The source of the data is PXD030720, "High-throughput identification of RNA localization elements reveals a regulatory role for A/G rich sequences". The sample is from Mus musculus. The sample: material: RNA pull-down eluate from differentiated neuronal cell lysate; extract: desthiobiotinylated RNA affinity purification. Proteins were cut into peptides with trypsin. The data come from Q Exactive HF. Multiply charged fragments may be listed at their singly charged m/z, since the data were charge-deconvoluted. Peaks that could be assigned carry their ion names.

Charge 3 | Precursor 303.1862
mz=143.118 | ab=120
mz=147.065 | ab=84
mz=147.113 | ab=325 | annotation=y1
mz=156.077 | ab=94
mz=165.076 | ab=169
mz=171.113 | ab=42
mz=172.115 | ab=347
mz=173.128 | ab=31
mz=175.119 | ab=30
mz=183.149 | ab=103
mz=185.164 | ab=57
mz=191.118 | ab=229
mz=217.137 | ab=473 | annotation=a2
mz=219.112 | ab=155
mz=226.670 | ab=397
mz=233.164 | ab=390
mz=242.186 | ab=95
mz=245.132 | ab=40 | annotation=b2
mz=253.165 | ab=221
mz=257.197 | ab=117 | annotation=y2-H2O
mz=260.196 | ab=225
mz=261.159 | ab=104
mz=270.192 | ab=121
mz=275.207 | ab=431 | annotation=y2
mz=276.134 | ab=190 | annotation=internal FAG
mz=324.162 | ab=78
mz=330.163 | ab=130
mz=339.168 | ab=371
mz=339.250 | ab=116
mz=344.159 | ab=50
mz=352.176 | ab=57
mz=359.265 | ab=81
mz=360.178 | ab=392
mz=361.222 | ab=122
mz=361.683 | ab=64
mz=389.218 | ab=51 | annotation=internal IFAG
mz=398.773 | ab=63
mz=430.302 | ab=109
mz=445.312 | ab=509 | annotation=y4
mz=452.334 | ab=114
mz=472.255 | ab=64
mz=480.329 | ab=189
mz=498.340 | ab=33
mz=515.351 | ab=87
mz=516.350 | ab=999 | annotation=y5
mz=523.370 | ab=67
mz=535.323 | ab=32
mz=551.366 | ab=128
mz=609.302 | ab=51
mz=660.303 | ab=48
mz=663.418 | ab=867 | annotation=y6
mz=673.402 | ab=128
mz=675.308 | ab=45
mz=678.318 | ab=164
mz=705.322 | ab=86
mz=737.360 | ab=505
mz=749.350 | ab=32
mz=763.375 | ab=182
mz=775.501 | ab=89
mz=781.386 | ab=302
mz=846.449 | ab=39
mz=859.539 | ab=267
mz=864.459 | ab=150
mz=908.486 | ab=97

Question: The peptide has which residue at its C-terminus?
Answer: That is lysine (K).

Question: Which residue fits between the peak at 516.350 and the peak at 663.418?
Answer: The match is phenylalanine (F): gap 147.068, residue mass 147.068.

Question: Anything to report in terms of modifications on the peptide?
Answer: The answer is no.

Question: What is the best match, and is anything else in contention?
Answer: MIFAGIKK
Estimated confidence: firm, 99%

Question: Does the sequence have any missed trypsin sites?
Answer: Uncut after K7; total 1.

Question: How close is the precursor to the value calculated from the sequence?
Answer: The theoretical value, m/z 303.1860, yields a relative error of +0.7 ppm.